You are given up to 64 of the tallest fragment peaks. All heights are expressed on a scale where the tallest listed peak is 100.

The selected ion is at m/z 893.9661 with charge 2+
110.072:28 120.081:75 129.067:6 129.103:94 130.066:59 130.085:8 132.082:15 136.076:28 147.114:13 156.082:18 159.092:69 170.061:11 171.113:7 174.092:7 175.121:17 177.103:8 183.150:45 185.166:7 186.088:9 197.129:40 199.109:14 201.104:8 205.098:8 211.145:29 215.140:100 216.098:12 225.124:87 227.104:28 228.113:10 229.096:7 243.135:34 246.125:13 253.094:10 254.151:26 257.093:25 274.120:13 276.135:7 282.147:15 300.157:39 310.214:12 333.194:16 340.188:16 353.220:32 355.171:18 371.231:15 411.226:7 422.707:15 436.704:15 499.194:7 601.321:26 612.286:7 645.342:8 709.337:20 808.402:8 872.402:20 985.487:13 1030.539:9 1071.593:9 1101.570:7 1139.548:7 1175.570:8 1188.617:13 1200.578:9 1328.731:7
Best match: EILGWSATTNLPEDLK [very likely]
Theoretical neutral mass: 1785.9149 Da
Error: +1.5 ppm
Share of listed intensity explained: 34%
Precursor neutral mass: 1785.918 Da
Order not fixed by the main ion series: E1-I2, L3-W5, S6-A7, T8-L11, P12-L15
Marked peaks:
| m/z | ion |
|---|---|
| 215.140 | a2 |
| 129.103 | y1-H2O |
| 225.124 | b2-H2O |
| 159.092 | immonium W |
| 243.135 | b2 |
| 601.321 | y5 |
| 340.188 | int(LPE) |
| 1188.617 | y11 |
| 147.114 | y1 |
| 1030.539 | y9 |
| 130.085 | y1-NH3 |

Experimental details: Digest: trypsin. For these spectra the fragmentation method was HCD.